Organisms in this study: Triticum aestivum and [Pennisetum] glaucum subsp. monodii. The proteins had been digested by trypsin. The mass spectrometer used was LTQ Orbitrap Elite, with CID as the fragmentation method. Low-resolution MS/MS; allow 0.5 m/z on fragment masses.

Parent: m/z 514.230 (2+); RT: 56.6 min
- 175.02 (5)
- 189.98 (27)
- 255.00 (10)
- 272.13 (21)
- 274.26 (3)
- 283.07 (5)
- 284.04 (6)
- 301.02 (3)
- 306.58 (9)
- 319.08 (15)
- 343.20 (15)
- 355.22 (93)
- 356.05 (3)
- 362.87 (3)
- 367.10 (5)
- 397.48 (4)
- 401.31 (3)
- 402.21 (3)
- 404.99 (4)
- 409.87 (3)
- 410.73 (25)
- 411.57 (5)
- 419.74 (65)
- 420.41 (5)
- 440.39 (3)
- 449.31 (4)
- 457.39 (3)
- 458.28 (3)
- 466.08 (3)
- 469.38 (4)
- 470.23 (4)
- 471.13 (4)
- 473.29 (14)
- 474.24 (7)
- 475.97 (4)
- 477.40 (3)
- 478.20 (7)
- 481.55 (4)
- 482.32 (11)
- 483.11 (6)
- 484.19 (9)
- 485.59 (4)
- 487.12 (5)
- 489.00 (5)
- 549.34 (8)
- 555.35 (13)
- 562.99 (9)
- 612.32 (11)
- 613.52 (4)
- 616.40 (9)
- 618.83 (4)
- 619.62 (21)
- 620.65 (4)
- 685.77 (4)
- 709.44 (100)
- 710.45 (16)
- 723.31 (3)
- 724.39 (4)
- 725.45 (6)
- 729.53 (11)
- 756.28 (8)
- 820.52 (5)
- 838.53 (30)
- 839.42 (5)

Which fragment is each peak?
mz,ion
175.02,y1 +R
272.13,y2 +P
343.20,y3 +A
555.35,y5 +PD
612.32,y6 +G
306.58,y6(2+)
709.44,y7 +P
355.22,y7(2+)
838.53,y8 +E
419.74,y8(2+)
189.98,b1 +(ac)-M(ox)
319.08,b2 +E
473.29,b4 +PG
756.28,b7 +PDA
255.00,y2-NH3
410.73,y8-H2O(2+)
301.02,b2-H2O
613.52,y6 13C
710.45,y7 13C
839.42,y8 13C

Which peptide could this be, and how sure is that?
(ac)-M(ox)EPGPDAPR
Estimated probability: 99%
Alternative assignments: none found

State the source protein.
ALOG domain-containing protein (LOC123181711, A0A3B5ZUS2, Triticum aestivum), residues 1 to 9; it is shared, with other genes numbering 1.

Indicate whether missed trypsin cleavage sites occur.
Missed cleavages: none.